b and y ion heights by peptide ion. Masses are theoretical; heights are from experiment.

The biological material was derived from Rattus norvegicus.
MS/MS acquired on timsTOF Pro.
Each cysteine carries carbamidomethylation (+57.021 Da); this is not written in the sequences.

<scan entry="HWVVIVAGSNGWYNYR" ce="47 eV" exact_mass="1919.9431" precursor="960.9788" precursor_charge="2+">
<productMz>324.146 338.182 423.214 452.225 522.282 615.289 635.366 734.435 801.368 805.472 858.389 862.493 949.525</productMz>
<rel>100 100 68 64 36 84 60 57 41 96 61 45 34</rel>
<assignment>"b2" "y2" "b3" "y3" "b4" "y4" "b5" "b6" "y5" "b7" "y6" "b8" "b9"</assignment>
</scan>

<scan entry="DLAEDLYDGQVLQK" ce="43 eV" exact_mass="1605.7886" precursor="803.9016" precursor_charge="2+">
<productMz>229.118 300.155 388.255 429.198 487.324 544.225 615.382 657.309 672.404 787.431 820.372 935.399 950.494 992.421 1063.578 1120.479 1178.605 1219.548 1307.648</productMz>
<rel>87 41 38 52 50 66 50 60 100 60 29 32 74 29 7 13 31 50 17</rel>
<assignment>"b2" "b3" "y3" "b4" "y4" "b5" "y5" "b6" "y6" "y7" "b7" "b8" "y8" "b9" "y9" "b10" "y10" "b11" "y11"</assignment>
</scan>

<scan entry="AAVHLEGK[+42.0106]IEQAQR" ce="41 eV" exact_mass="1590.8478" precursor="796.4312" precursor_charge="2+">
<productMz>242.150 374.215 379.209 492.293 502.273 621.336 631.316 678.357 744.400 848.462 914.505 961.547 971.527 1090.589 1100.569 1213.654 1289.685</productMz>
<rel>42 72 79 100 66 67 70 72 23 55 52 54 72 54 51 50 40</rel>
<assignment>"b3" "y3" "b4" "b5" "y4" "b6" "y5" "b7" "y6" "b8" "y7" "b9" "y8" "b10" "y9" "y10" "b12"</assignment>
</scan>

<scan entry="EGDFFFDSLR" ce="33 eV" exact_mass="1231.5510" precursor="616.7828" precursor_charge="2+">
<productMz>288.203 302.098 375.235 490.262 596.235 637.330 743.304 784.399 931.467 1046.494 1103.516</productMz>
<rel>30 34 26 49 26 100 9 48 10 14 13</rel>
<assignment>"y2" "b3" "y3" "y4" "b5" "y5" "b6" "y6" "y7" "y8" "y9"</assignment>
</scan>

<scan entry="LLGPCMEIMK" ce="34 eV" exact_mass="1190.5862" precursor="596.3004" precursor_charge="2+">
<productMz>391.237 520.280 651.320 811.351 908.404 914.447 965.425 1078.509</productMz>
<rel>93 48 54 100 66 72 95 26</rel>
<assignment>"y3" "y4" "y5" "y6" "y7" "b8" "y8" "y9"</assignment>
</scan>

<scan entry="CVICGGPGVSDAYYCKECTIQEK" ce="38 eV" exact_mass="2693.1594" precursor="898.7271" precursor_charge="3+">
<productMz>260.106 373.190 404.214 533.221 590.242 647.264 778.376 854.371 900.407 907.419 1024.459 1052.969 1081.480 1089.442 1102.466 1161.495 1218.037</productMz>
<rel>100 88 32 73 46 41 51 84 22 28 48 41 58 30 21 57 50</rel>
<assignment>"b2" "b3" "y3" "b4" "b5" "b6" "y6" "y13(2+)" "b9" "y7" "y17(2+)" "y18(2+)" "y19(2+)" "b19(2+)" "b11" "y20(2+)" "y21(2+)"</assignment>
</scan>

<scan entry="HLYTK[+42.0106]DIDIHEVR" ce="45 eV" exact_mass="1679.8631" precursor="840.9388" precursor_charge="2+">
<productMz>251.150 274.187 403.230 414.214 515.261 540.289 653.373 685.367 768.400 800.394 881.484 913.478 996.511 1028.505 1141.589 1166.616 1267.664 1278.648 1407.690 1430.727 1543.812</productMz>
<rel>53 55 52 48 22 20 100 28 18 36 46 32 55 13 7 24 34 4 14 4 22</rel>
<assignment>"b2" "y2" "y3" "b3" "b4" "y4" "y5" "b5" "y6" "b6" "y7" "b7" "y8" "b8" "b9" "y9" "y10" "b10" "b11" "y11" "y12"</assignment>
</scan>